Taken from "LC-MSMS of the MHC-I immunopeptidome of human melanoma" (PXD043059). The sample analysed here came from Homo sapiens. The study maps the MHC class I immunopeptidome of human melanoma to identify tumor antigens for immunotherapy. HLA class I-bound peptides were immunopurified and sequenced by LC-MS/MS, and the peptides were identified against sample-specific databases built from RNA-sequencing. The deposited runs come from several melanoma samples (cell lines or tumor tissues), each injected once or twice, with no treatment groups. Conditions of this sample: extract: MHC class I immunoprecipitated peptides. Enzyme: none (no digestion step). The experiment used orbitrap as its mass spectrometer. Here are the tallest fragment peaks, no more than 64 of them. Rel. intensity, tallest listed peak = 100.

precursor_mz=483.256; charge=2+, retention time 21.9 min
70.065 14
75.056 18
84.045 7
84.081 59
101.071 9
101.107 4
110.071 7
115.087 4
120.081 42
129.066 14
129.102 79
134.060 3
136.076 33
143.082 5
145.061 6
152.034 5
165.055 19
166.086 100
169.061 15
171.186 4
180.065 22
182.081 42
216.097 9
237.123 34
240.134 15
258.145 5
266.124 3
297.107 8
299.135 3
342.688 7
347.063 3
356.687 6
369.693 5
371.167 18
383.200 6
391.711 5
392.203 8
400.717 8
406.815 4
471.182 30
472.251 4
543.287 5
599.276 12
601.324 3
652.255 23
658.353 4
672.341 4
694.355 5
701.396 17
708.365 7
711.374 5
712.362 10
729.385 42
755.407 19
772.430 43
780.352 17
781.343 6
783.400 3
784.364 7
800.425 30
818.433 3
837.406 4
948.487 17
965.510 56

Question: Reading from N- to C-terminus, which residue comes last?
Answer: Phenylalanine, written F.

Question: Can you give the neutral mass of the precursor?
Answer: With 1.00728 as the proton mass, (m/z − 1.00728) × 2 = 964.497 Da.

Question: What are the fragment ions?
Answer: {"y1": 166.086, "imm(K-NH3)": 84.081, "precursor": 965.510, "a8": 772.430, "b7": 729.385, "imm(F)": 120.081, "y2": 237.123, "b8": 800.425, "a7": 701.396, "b2-H2O": 240.134, "b7-NH3": 712.362, "int SGA": 216.097, "imm(Q)": 101.071, "b8-NH3^2+": 392.203, "b8^2+": 400.717, "imm(E-H2O)": 84.045, "y7": 708.365, "b7-NH3^2+": 356.687, "b2": 258.145, "b7-H2O": 711.374, "b8-H2O^2+": 391.711, "a1": 101.107, "y8": 837.406, "b6": 658.353, "b5": 601.324, "b8-NH3": 783.400}

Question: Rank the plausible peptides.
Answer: KEKQSGAAF
Est. probability: 99%
Close rivals: none close

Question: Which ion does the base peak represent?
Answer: Assignment for m/z 166.086: y1, i.e. the last residue (F), charge 1+.

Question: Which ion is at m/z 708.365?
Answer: m/z 708.365 is assigned as y7, that is, the last 7 residues (KQSGAAF), charge 1+.